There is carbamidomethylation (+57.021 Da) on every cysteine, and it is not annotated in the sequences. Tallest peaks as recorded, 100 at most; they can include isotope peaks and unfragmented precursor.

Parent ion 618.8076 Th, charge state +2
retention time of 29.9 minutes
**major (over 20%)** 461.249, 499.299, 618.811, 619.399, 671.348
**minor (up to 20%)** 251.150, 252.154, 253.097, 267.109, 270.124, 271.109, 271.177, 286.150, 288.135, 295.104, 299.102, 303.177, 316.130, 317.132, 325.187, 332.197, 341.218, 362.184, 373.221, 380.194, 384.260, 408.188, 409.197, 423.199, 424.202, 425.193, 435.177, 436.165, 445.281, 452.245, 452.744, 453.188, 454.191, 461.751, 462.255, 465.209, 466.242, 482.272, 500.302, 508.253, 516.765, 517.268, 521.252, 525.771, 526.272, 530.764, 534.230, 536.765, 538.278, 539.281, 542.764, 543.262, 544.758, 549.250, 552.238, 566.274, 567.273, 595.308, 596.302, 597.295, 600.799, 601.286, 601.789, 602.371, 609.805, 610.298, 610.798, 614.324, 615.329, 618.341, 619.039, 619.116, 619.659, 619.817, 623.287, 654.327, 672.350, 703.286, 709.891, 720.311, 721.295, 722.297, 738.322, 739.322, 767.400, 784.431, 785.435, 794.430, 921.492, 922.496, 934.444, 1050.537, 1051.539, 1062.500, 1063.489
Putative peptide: WEHLGDPVQR, probability 0.99
Modified residues: none
Monoisotopic mass: 1235.6047 Da
Precursor error: -3.3 ppm
Matched intensity: 67%
Backbone bonds with an ion: 8 of 9
Protein match: Tetratricopeptide repeat protein (MXAN_3218, Q1D7F6)
Neutral mass: 1235.601 Da
Fragment matches: int HL 251.15, int HL isotope 252.15, int EH 267.11, y2-17 286.15, a2 288.14, y2 303.18, b2 316.13, b2 isotope 317.13, int PVQ 325.19, int EHL-18 362.18, int EHL 380.19, int HLGD 423.20, int HLGD isotope 424.20, a3 425.19, b3-18 435.18, y8-18^2+ 452.25, y8-18^2+ isotope 452.74, b3 453.19, b3 isotope 454.19, y8^2+ 461.25, y8^2+ isotope 461.75, y8^2+ 2nd isotope 462.26, y4-17 482.27, y4 499.30, y4 isotope 500.30, y9-18^2+ 516.77, y9-18^2+ isotope 517.27, y9^2+ 525.77, y9^2+ isotope 526.27, a4 538.28, a4 isotope 539.28, b4 566.27, b4 isotope 567.27, y5-17 597.30, p-18^2+ 609.81, p-17^2+ 610.30, p-17^2+ isotope 610.80, y5 614.32, y5 isotope 615.33, p^2+ 618.81, y6-17 654.33, y6 671.35, y6 isotope 672.35, b6-18 720.31, b6 738.32, b6 isotope 739.32, y7-17 767.40, y7 784.43, y7 isotope 785.44, y8 921.49, y8 isotope 922.50, b8 934.44, y9 1050.54, y9 isotope 1051.54, b9 1062.50

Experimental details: The sample is from Myxococcus xanthus DK 1622. Experimental condition: strain: DK1622 background; material: cells. Protein cleavage by trypsin. For these measurements the instrument was Orbitrap Exploris 480 and fragmentation was done by HCD.